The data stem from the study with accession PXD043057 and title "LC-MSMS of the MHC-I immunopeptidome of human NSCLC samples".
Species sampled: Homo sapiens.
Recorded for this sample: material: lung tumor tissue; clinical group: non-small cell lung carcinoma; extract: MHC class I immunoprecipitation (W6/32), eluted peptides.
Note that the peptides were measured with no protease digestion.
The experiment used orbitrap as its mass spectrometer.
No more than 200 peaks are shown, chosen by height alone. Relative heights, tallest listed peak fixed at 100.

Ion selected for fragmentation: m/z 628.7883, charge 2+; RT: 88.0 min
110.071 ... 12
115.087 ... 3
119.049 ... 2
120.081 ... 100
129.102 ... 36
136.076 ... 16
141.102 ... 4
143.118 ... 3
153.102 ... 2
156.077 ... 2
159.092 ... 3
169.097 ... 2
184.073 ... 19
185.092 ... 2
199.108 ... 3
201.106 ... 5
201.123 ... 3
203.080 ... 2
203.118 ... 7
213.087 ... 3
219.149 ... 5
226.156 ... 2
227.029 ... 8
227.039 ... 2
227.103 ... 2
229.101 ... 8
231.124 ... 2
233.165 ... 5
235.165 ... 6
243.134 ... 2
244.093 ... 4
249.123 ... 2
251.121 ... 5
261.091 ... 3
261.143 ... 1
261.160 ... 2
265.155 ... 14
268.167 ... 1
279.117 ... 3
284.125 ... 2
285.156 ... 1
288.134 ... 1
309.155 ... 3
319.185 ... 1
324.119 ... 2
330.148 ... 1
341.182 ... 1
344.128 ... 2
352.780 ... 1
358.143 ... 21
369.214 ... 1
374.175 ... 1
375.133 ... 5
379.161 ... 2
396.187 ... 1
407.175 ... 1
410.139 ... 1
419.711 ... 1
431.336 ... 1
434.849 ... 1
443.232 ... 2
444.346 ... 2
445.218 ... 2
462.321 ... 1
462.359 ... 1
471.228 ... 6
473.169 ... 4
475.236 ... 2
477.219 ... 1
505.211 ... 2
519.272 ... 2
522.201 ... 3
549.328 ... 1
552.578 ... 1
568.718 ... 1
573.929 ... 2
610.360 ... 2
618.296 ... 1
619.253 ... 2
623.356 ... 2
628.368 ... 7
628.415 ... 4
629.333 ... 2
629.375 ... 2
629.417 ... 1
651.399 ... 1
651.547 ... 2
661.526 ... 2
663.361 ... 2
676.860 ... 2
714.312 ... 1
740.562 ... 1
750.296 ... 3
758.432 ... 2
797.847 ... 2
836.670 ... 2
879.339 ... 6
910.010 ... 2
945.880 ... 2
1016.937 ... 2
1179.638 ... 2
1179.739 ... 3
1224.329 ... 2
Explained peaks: 120.08 is F immonium, 251.12 is a2, 265.16 is y2, 279.12 is b2, 344.13 is internal-DPM, 358.14 is internal-PME, 374.18 is internal-MEI, 375.13 is internal-MQD, 407.18 is b3, 471.23 is internal-PMEI, 473.17 is internal-DPME, 522.20 is b4, 618.30 is internal-PMEIF, 619.25 is b5, 750.30 is b6, 879.34 is b7
Interpretation: FMQDPMEIFV [99%]
Modifications: none
Calculated mass: 1255.5617 Da
Error: +0.3 ppm
Bonds covered: 7 of 9
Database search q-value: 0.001
Protein: Spliceosome RNA helicase DDX39B (DDX39B, Q13838)
Precursor neutral mass: 1255.562 Da